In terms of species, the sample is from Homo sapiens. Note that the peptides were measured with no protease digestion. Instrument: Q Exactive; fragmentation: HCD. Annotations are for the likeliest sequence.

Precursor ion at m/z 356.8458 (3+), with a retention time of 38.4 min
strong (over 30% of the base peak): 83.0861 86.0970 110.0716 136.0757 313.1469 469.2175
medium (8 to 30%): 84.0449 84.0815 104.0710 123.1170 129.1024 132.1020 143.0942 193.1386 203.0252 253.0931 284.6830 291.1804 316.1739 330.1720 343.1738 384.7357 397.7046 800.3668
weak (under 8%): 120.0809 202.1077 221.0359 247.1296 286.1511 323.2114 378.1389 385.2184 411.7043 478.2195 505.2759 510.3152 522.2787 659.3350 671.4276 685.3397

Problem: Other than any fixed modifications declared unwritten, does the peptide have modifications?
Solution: None.

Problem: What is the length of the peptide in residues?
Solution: Length: 8 residues.

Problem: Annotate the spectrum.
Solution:
| m/z | ion |
|---|---|
| 132.1020 | y1 |
| 247.1296 | y2 |
| 253.0931 | b2 |
| 522.2787 | b4 |
| 659.3350 | b5 |
| 330.1720 | b5++ |
| 411.7043 | b6++ |
| 469.2175 | b7++ |
| 685.3397 | y5-H2O |
| 343.1738 | y5-H2O++ |
| 385.2184 | internal DIR |
| 86.0970 | imm. L/I |
| 110.0716 | imm. H |
| 136.0757 | imm. Y |

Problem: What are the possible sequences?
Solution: {"HDIRHYDL": 0.99}

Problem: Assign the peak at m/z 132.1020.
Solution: The peak at m/z 132.1020 is assigned to y1, which represents the last residue (L), charge 1+.

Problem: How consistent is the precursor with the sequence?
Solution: theoretical_mz=356.8456; error=+0.7 ppm.

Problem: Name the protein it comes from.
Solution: Helicase MOV-10 (MOV10, Q9HCE1), residues 353 to 360.